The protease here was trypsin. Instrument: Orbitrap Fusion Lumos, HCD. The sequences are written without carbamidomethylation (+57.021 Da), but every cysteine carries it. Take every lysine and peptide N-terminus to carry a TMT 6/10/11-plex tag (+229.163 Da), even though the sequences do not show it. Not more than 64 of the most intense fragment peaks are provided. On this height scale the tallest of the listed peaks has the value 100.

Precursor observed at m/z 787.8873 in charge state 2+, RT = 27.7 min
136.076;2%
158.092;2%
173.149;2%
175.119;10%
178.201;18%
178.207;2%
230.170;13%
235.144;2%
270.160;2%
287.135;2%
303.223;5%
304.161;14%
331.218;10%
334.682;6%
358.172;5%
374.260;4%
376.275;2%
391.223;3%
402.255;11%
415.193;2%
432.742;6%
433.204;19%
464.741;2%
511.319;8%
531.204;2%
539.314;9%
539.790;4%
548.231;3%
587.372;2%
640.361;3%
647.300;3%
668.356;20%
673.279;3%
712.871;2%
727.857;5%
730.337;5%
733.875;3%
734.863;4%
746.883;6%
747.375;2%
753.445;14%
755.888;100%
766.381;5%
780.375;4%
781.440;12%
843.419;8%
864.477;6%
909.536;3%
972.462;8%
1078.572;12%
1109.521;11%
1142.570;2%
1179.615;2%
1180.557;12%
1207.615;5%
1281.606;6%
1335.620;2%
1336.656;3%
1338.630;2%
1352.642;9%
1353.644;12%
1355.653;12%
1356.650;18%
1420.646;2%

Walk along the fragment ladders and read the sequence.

For the precursor at m/z 787.8873 in charge state 2+, the neutral mass is 1573.760 Da.

y ladder as read from the C-terminus, with water plus a proton (19.018) as the base:
y1 175.119: +156.101 = R
y2 304.161: +129.042 = E
y3 433.204: +129.043 = E
y4 548.231: +115.027 = D
y5 647.300: +99.069 = V
The whole peptide (MH+) lies 927.47 above the last y ion, matching an unresolved gap

The b-ion series, read from the N-terminus, with a start of 1.007 (one proton):
b1 331.218: +330.211 = T with the terminal +229.16
b2 402.255: +71.037 = A
b3 539.314: +137.059 = H
b4 668.356: +129.042 = E
b5 781.440: +113.084 = L/I
b ion 1142.570: +361.130 = an unresolved gap
From: last b ion; to: whole peptide (MH+ - H2O); difference: 414.19 = an unresolved gap

From b 781.440, y 647.300 and the neutral mass: 147.03 = M(+15.99)

The peptide assignment is TAHEIM[+15.9949]VDEER, for which the calculated mass is 1573.761 Da. These steps cannot tell L from I.

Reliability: 99%
Fragment assignments: {"175.119": "y1", "304.161": "y2", "433.204": "y3", "548.231": "y4", "647.300": "y5", "331.218": "b1", "402.255": "b2", "539.314": "b3", "668.356": "b4", "781.440": "b5", "391.223": "b5^2", "464.741": "b6^2", "1142.570": "b8", "158.092": "y1-NH3", "287.135": "y2-NH3", "415.193": "y3-H2O", "531.204": "y4-NH3", "730.337": "y6-CH4SO", "843.419": "y7-CH4SO", "972.462": "y8-CH4SO", "1109.521": "y9-CH4SO", "1180.557": "y10-CH4SO", "864.477": "b6-CH4SO", "1078.572": "b8-CH4SO", "1207.615": "b9-CH4SO", "1336.656": "b10-CH4SO", "303.223": "a1", "374.260": "a2", "511.319": "a3", "640.361": "a4", "753.445": "a5", "755.888": "precursor-CH4SO^2", "230.170": "intact tag"}